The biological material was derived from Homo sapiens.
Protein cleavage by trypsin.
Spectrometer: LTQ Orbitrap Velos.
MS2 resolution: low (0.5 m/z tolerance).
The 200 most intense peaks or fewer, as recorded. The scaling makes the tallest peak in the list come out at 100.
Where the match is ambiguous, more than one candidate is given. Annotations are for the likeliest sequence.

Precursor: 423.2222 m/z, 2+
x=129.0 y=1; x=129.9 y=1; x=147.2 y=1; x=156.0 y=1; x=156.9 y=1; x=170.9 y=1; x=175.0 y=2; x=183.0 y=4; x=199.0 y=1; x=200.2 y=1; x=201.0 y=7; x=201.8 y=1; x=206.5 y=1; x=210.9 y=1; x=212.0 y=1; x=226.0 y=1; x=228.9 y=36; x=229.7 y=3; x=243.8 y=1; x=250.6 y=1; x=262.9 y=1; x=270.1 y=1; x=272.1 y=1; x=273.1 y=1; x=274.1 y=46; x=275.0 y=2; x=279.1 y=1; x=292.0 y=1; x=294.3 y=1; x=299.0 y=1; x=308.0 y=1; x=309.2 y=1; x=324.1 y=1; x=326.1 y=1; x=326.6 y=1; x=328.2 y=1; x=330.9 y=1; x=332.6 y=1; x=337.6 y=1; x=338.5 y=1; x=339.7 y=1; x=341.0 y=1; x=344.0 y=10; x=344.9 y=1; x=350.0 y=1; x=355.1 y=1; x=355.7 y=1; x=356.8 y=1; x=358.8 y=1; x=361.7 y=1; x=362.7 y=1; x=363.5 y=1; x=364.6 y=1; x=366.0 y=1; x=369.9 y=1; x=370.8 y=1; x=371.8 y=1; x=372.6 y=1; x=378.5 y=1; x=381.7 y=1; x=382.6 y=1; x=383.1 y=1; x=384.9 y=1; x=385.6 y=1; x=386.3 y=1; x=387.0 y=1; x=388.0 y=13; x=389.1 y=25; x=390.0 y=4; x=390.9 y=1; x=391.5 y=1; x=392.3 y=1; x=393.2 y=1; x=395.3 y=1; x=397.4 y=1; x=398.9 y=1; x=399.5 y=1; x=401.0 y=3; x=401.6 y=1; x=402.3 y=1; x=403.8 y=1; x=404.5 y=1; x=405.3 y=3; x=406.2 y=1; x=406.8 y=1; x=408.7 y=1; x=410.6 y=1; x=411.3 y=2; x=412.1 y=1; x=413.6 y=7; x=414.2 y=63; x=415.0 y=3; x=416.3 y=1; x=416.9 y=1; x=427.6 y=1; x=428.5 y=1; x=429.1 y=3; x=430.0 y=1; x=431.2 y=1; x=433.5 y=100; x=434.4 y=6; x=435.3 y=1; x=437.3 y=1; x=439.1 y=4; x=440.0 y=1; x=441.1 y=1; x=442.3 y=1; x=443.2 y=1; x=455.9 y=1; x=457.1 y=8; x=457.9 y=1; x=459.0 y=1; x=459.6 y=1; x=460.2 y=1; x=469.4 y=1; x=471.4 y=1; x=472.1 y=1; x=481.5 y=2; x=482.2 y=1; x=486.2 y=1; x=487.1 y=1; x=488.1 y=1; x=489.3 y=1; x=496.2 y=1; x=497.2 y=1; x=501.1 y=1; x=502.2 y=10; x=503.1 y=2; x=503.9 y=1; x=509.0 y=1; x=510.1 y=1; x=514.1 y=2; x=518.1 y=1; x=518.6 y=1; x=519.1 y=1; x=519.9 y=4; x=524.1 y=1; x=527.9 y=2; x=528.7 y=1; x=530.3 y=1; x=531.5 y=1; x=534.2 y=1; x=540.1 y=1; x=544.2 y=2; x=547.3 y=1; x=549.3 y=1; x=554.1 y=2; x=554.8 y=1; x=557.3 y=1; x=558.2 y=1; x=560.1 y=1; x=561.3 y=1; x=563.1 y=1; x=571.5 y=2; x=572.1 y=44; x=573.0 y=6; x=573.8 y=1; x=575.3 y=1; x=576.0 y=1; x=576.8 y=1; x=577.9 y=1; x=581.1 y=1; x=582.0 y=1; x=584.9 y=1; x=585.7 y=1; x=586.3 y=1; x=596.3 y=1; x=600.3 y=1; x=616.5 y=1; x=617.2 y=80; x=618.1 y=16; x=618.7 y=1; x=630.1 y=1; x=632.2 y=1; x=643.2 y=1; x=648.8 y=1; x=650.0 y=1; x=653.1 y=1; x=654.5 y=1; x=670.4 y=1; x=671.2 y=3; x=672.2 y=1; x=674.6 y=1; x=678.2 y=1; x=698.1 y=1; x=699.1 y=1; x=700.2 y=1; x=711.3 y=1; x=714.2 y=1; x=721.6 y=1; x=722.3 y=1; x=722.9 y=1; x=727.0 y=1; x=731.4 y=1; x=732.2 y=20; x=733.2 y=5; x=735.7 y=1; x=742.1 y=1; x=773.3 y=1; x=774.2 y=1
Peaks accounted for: 274.1 y2, 389.1 y3, 502.2 y4, 617.2 y5, 732.2 y6, 228.9 b2, 344.0 b3, 457.1 b4, 572.1 b5, 671.2 b6, 439.1 b4-H2O, 201.0 a2, 429.1 a4, 414.2 precursor-H2O++, 390.0 y3 13C, 440.0 b4-H2O 13C, 457.9 b4 13C, 503.1 y4 13C, 573.0 b5 13C, 618.1 y5 13C, 672.2 b6 13C, 733.2 y6 13C
Interpretation: IDDIDVR
Confidence in the match: firm
Modified residues: none
Formula: C35H60N10O14
Precursor mass error: +0.9 ppm
Matched intensity: 63%
Cleavages seen: 6 of 6
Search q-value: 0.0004
Source protein: Apolipoprotein B-100 (APOB, P04114)
Precursor neutral mass: 844.430 Da
Specificity: one end was not made by the enzyme